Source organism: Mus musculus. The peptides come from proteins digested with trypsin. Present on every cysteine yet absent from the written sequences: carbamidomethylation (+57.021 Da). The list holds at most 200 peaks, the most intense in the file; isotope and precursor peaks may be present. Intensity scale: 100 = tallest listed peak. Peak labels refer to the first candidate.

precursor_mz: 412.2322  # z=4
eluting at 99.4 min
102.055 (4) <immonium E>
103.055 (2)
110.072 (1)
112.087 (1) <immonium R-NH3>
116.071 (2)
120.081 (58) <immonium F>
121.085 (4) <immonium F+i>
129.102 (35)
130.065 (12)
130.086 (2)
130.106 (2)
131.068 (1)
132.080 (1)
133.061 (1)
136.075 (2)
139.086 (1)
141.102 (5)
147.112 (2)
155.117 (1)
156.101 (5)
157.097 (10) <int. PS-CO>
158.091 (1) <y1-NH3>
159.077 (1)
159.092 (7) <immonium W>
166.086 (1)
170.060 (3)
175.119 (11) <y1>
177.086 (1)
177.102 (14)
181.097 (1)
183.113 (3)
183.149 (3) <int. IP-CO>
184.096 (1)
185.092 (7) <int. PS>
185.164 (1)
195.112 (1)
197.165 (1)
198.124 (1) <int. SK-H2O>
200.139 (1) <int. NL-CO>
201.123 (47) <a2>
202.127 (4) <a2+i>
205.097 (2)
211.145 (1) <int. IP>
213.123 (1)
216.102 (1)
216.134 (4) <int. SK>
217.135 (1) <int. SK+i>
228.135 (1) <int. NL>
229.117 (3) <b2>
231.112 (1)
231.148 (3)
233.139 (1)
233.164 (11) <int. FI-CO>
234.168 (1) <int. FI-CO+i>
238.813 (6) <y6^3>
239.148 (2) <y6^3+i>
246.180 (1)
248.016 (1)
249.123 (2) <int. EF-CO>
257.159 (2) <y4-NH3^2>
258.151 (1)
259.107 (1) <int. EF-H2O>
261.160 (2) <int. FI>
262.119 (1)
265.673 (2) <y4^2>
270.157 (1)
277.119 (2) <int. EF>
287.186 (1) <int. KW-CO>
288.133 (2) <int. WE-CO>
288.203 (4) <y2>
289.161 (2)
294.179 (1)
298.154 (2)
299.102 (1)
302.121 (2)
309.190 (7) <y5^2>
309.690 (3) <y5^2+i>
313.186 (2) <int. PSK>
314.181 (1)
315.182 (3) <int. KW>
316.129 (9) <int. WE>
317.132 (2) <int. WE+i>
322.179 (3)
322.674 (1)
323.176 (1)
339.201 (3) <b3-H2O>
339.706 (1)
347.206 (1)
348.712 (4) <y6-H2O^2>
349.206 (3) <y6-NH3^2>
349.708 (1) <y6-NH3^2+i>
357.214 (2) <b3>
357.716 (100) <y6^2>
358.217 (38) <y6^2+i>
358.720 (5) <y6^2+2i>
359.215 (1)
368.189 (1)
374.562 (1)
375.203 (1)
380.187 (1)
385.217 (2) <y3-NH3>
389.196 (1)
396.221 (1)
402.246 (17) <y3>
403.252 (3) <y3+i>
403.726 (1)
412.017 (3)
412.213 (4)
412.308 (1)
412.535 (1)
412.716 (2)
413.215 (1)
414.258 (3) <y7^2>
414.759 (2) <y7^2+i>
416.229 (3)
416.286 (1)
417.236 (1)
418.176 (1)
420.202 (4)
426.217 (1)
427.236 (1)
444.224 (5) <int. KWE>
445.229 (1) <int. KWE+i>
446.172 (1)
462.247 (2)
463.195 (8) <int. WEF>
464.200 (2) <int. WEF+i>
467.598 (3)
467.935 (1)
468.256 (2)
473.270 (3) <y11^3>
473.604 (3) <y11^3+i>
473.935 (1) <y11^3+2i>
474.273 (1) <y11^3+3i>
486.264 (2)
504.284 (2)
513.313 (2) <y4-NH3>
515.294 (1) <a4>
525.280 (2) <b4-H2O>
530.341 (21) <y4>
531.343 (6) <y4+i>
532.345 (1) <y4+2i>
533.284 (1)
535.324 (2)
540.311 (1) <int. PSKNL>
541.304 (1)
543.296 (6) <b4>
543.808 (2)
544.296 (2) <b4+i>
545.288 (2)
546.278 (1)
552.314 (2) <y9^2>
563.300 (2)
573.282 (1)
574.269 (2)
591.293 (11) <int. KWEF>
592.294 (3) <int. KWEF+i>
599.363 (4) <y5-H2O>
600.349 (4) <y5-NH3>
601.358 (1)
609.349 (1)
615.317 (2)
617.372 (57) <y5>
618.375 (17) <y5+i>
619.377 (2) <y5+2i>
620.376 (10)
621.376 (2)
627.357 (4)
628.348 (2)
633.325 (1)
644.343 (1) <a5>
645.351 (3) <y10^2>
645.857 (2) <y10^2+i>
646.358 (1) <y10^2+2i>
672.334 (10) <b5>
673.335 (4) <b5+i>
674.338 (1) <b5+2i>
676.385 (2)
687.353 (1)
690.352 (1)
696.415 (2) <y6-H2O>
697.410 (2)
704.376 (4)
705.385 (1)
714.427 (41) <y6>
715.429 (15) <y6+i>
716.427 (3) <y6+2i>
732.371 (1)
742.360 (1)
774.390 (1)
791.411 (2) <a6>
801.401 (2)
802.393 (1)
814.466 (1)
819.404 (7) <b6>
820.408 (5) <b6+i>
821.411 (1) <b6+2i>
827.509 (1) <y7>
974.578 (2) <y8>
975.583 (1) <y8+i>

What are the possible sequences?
{"DIKWEFIPSKNLR": "99%"}

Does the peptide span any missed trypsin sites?
Cleavage was missed after K3 and K10, for a total of 2.

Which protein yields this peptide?
V-type proton ATPase catalytic subunit A (Atp6v1a, P50516), residues 130 to 142.

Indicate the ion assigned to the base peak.
The peak at m/z 357.716 is the ion y6^2, which here means the last 6 residues (PSKNLR), charge 2+.